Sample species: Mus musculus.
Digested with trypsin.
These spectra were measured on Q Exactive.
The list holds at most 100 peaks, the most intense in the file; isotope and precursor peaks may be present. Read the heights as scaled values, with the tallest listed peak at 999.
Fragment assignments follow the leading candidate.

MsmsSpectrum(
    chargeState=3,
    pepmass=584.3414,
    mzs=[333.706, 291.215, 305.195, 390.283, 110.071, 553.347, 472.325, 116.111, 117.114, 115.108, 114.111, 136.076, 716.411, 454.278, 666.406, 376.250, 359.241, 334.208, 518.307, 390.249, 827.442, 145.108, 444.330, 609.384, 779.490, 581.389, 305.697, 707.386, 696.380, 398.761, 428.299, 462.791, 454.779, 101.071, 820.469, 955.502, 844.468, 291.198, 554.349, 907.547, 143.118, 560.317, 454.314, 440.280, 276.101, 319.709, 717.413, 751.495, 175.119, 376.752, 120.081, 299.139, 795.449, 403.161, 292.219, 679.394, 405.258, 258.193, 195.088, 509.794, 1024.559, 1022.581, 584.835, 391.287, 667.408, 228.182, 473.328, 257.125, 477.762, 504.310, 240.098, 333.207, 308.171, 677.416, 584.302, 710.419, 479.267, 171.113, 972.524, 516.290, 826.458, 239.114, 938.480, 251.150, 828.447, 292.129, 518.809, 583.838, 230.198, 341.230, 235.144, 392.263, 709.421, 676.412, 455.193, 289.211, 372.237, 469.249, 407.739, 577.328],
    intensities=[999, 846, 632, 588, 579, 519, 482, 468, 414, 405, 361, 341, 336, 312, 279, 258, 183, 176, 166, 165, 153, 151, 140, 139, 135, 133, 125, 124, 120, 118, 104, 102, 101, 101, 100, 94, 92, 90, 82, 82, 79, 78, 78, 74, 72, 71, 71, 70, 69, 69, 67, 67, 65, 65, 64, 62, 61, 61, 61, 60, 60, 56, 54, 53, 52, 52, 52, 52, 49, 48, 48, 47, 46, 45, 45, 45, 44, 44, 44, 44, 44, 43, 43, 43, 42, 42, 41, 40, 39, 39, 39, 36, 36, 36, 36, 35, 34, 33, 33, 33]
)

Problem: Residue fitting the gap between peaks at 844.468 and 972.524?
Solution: The gap amounts to 128.056; the matching residue is glutamine (Q) at residue mass 128.059.

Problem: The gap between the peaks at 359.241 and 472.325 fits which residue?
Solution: Observed 113.084, residue mass 113.084, matched to leucine or isoleucine (L/I).

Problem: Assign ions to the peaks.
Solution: 291.215 [y1], 390.283 [y2], 553.347 [y3], 716.411 [y4], 844.468 [y5], 972.524 [y6], 258.193 [b1], 359.241 [b2], 472.325 [b3], 609.384 [b4], 305.195 [b4++], 666.406 [b5], 333.706 [b5++], 779.490 [b6], 390.249 [b6++], 907.547 [b7], 454.278 [b7++], 518.307 [b8++], 827.442 [y5-NH3], 955.502 [y6-NH3], 341.230 [b2-H2O], 454.314 [b3-H2O], 509.794 [b8-NH3++], 230.198 [a1], 444.330 [a3], 581.389 [a4], 751.495 [a6], 143.118 [int. GL-CO], 171.113 [int. GL], 195.088 [int. HG], 251.150 [int. LH], 257.125 [int. QQ], 292.129 [int. QY], 308.171 [int. LHG], 455.193 [int. QYY], 101.071 [immonium Q], 110.071 [immonium H], 136.076 [immonium Y], 145.108 [tag ion], 114.111 [tag reporter], 115.108 [tag reporter], 116.111 [tag reporter], 117.114 [tag reporter], 292.219 [y1 isotope], 305.697 [b4++ isotope], 334.208 [b5++ isotope], 391.287 [y2 isotope], 454.779 [b7++ isotope], 473.328 [b3 isotope], 518.809 [b8++ isotope], 554.349 [y3 isotope], 667.408 [b5 isotope], 717.413 [y4 isotope], 828.447 [y5-NH3 isotope]

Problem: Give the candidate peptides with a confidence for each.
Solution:
1) (itraq4)-LTLHGLQQYYVK(itraq4)	almost certain, 99%

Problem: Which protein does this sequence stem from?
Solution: ATP-dependent RNA helicase DDX39A (Ddx39a, Q8VDW0), residues 256 to 267 (other genes whose proteins hold it: 1).

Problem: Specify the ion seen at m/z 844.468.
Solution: Ion: y5. m/z: 844.468. Corresponds to the last 5 residues (QYYVK), charge 1+.

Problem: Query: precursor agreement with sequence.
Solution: The calculated m/z is 584.3413, so the error is +0.1 ppm.

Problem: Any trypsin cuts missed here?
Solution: Missed cleavages: none.